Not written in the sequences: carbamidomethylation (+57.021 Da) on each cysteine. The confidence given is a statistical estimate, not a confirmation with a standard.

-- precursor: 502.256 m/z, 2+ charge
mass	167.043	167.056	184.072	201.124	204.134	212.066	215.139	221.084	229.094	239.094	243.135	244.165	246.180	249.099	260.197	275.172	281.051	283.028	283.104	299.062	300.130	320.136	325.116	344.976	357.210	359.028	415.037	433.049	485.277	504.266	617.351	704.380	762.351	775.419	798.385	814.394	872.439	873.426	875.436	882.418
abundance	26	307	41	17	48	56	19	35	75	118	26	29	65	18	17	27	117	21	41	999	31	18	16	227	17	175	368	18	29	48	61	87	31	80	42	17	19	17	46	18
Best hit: NNASLEEVK
Estimated confidence: almost certain
Elemental formula: C41H70N12O17 | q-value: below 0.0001 | Protein's organism: Aquifex aeolicus | Neutral mass: 1002.497 Da
What each peak is: 212.066 -> b_2-17, 229.094 -> b_2, 246.180 -> y_2, 283.104 -> b_3-17, 300.130 -> b_3, 357.210 -> y_3-18, 504.266 -> y_4, 617.351 -> y_5, 704.380 -> y_6, 775.419 -> y_7, 872.439 -> y_8-17

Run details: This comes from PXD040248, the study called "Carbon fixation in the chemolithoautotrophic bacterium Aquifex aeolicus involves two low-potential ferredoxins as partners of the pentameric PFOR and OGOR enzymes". The sample material stems from Aquifex aeolicus. Experimental condition: strain: VF5; material: cells; medium: SME mineral medium with thiosulfate under H2/CO2; time: late exponential phase; extract: total protein extract (5% SDS), S-Trap digestion. The proteins underwent trypsin digestion. MS instrument: Q Exactive | fragmentation: HCD.